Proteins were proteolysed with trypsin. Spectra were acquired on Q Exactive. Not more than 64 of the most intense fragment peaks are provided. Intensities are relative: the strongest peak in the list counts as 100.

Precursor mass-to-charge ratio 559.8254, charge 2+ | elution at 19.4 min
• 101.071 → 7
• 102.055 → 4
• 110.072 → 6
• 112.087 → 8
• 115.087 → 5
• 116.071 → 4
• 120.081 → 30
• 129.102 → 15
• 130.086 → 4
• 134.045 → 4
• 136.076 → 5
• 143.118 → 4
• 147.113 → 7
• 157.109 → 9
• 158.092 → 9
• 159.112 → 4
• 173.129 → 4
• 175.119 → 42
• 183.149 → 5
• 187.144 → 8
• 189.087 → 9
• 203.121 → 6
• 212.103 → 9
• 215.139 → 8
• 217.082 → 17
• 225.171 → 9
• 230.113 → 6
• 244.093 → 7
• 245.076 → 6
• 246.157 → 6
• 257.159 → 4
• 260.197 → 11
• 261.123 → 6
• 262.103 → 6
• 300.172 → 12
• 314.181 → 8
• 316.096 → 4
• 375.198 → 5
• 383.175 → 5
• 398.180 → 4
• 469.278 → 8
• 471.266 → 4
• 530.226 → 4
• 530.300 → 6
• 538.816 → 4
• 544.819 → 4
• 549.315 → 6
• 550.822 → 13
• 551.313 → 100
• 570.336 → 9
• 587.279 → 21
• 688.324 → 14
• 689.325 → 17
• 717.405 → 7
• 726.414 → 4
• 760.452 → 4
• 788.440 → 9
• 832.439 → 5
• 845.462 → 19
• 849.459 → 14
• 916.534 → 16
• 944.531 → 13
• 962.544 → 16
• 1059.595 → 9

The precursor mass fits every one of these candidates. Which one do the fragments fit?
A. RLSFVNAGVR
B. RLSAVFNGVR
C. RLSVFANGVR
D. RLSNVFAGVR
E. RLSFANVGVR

Answer: D, RLSNVFAGVR.

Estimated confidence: confident, 99%
Fragment matches:
112.087,immonium R-NH3
120.081,immonium F
157.109,y1-H2O
158.092,y1-NH3
175.119,y1
257.159,y2-NH3
314.181,y3-NH3
471.266,b4
549.315,y5
550.822,p-H2O++
551.313,p-NH3++
570.336,b5
717.405,b6
788.440,b7
845.462,b8
849.459,y8
916.534,a9
944.531,b9
962.544,y9